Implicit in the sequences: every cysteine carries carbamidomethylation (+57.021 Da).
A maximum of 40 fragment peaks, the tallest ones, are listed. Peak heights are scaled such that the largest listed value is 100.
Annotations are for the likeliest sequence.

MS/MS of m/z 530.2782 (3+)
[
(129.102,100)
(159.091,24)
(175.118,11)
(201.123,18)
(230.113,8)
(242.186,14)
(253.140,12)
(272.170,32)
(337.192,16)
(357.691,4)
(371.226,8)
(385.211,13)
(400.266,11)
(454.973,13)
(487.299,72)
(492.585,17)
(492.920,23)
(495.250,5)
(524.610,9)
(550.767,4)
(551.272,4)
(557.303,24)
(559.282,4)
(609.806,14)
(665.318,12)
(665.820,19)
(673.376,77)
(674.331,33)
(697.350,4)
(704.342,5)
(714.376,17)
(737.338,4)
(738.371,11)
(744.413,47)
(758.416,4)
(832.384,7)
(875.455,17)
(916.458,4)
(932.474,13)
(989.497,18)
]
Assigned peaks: y1 +R = 175.118 | y2 +P = 272.170 | y3 +K = 400.266 | y4 +S = 487.299 | y5 +W = 673.376 | y5++ = 337.192 | y6 +A = 744.413 | y7 +M = 875.455 | y8 +N = 989.497 | y8++ = 495.250 | y9++ +Q = 559.282 | y10++ +T = 609.806 | y11++ +E = 674.331 | y12++ +K = 738.371 | y12+++ = 492.585 | b2 +LK = 242.186 | b3 +E = 371.226 | b6 +TQN = 714.376 | b6++ = 357.691 | b8 +MA = 916.458 | y9-NH3++ = 550.767 | y11-H2O++ = 665.318 | b6-NH3 = 697.350 | internal-TQ = 230.113 | immonium W = 159.091 | y12+++ isotope = 492.920 | y9-NH3++ isotope = 551.272 | y11-H2O++ isotope = 665.820
Candidate: LKETQNMAWSKPR
Certainty: confident, 99%
Also possible: none
Precursor error: -4.0 ppm; Bond coverage: 12 of 12; Organism: Homo sapiens; Neutral mass: 1587.813 Da; Stretches of unproven order: none

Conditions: Sample source (organism): Homo sapiens. Fragmented by HCD.